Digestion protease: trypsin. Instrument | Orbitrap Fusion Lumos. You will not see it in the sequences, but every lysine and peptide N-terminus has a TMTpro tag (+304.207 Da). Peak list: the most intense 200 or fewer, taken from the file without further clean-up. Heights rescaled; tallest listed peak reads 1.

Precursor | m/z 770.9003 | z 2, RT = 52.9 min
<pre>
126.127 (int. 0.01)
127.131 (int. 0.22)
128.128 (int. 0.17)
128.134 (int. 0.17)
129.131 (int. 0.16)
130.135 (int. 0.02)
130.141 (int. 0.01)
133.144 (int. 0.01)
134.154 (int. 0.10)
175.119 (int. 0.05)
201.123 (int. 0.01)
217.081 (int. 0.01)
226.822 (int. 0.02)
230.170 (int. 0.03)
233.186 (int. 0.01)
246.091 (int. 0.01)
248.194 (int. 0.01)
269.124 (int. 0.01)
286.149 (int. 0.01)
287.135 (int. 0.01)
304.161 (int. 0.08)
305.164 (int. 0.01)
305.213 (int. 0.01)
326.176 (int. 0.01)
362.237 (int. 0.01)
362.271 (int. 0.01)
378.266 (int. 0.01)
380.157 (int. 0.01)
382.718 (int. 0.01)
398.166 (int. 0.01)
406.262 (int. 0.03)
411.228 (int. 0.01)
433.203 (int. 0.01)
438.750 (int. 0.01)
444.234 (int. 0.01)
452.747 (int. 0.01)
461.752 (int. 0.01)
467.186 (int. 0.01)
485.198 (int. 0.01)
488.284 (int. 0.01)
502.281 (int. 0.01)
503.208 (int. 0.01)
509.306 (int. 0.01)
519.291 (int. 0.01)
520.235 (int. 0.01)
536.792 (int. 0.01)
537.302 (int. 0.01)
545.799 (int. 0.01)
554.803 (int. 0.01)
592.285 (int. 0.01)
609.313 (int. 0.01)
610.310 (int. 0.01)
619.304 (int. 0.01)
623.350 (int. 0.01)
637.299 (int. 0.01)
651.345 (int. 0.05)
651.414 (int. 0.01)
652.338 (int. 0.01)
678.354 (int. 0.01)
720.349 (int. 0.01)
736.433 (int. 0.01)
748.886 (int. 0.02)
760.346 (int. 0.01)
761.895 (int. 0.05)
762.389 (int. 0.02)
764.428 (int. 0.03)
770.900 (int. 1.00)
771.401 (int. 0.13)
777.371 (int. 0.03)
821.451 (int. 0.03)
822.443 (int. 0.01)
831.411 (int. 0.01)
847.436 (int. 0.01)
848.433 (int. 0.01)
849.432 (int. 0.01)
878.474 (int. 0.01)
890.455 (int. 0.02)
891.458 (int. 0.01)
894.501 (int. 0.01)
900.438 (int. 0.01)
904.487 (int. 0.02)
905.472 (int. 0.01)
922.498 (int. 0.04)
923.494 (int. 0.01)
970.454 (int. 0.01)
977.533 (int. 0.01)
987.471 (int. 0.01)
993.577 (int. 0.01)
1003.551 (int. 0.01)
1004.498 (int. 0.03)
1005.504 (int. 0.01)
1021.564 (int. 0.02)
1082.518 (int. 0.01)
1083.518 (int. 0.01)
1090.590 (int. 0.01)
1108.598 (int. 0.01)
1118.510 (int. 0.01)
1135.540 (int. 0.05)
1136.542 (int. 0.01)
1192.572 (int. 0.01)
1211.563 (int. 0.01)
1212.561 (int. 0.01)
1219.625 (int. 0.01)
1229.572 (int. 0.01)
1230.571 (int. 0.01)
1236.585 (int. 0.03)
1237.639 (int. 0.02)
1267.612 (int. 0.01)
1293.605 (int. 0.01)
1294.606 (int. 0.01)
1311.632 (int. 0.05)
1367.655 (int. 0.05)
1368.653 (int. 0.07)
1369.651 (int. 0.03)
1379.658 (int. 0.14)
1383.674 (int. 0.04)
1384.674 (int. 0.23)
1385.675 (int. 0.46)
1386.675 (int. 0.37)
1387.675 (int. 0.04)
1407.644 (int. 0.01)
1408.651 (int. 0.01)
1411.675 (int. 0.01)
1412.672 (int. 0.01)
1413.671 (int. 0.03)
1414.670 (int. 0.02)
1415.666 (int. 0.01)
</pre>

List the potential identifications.
TMNLGTVSEER
Est. probability: 0.99

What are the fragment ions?
- reporter ion, 126.127
- reporter ion, 127.131
- reporter ion, 128.128
- reporter ion, 128.134
- reporter ion, 129.131
- reporter ion, 130.135
- reporter ion, 130.141
- reporter ion, 133.144
- reporter ion, 134.154
- y1, 175.119
- y2-H2O, 286.149
- y2-NH3, 287.135
- y2, 304.161
- y2 M+1, 305.164
- intact tag, 305.213
- a1, 378.266
- b1, 406.262
- y3, 433.203
- y4-NH3, 503.208
- a2, 509.306
- b2-H2O, 519.291
- y4, 520.235
- b2, 537.302
- y5, 619.304
- a3, 623.350
- b3, 651.345
- y6, 720.349
- a4, 736.433
- y7-NH3, 760.346
- parent-H2O(2+), 761.895
- b4, 764.428
- parent(2+), 770.900
- parent(2+) M+1, 771.401
- y7, 777.371
- b5, 821.451
- y8, 890.455
- y8 M+1, 891.458
- a6, 894.501
- b6-H2O, 904.487
- b6-NH3, 905.472
- b6, 922.498
- b6 M+1, 923.494
- y9-NH3, 987.471
- a7, 993.577
- b7-H2O, 1003.551
- y9, 1004.498
- y9 M+1, 1005.504
- b7, 1021.564
- b8-H2O, 1090.590
- b8, 1108.598
- y10-NH3, 1118.510
- y10, 1135.540
- y10 M+1, 1136.542
- b9-H2O, 1219.625
- b9, 1237.639